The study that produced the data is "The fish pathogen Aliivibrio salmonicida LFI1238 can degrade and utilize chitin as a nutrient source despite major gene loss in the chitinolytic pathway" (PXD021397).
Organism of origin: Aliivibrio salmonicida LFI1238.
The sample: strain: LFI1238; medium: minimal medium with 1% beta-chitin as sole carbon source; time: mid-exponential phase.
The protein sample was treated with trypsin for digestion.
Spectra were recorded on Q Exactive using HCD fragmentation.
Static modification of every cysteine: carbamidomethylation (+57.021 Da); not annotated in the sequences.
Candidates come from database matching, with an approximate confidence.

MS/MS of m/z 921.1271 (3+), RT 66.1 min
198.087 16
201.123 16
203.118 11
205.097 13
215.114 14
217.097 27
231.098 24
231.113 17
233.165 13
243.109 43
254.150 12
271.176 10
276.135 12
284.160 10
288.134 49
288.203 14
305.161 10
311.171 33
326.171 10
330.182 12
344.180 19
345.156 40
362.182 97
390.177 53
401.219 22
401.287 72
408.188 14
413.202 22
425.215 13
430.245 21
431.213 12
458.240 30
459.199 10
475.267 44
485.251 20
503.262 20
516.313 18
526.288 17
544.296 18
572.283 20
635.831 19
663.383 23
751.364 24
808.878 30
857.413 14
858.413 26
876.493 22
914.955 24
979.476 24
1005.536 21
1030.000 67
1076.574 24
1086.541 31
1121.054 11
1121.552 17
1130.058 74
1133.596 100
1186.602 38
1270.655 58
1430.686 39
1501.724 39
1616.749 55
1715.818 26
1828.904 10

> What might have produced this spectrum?
GGAGFLSLTELVDACHGAENVFDILR 0.99

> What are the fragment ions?
201.123 (internal-LS); 205.097 (internal-GF); 215.114 (a4); 231.098 (internal-TE); 243.109 (b4); 271.176 (y2-NH3); 276.135 (internal-AGF); 288.203 (y2); 326.171 (internal-LTE-H2O); 344.180 (internal-LTE); 362.182 (a5); 390.177 (b5); 401.287 (y3); 431.213 (internal-SLTE); 475.267 (a6); 485.251 (b6-H2O); 503.262 (b6); 516.313 (y4); 572.283 (b7-H2O); 635.831 (y11²⁺); 663.383 (y5); 751.364 (y13²⁺); 808.878 (y14²⁺); 858.413 (y15²⁺); 876.493 (y7); 914.955 (y16²⁺); 979.476 (y17²⁺); 1005.536 (y8); 1030.000 (y18²⁺); 1076.574 (y9); 1086.541 (y19²⁺); 1121.054 (y20-H2O²⁺); 1121.552 (y20-NH3²⁺); 1130.058 (y20²⁺); 1133.596 (y10); 1186.602 (y21²⁺); 1270.655 (y11); 1430.686 (y12); 1501.724 (y13); 1616.749 (y14); 1715.818 (y15); 1828.904 (y16)

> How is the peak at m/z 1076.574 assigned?
That's y9 at m/z 1076.574, in other words the last 9 residues (AENVFDILR), charge 1+.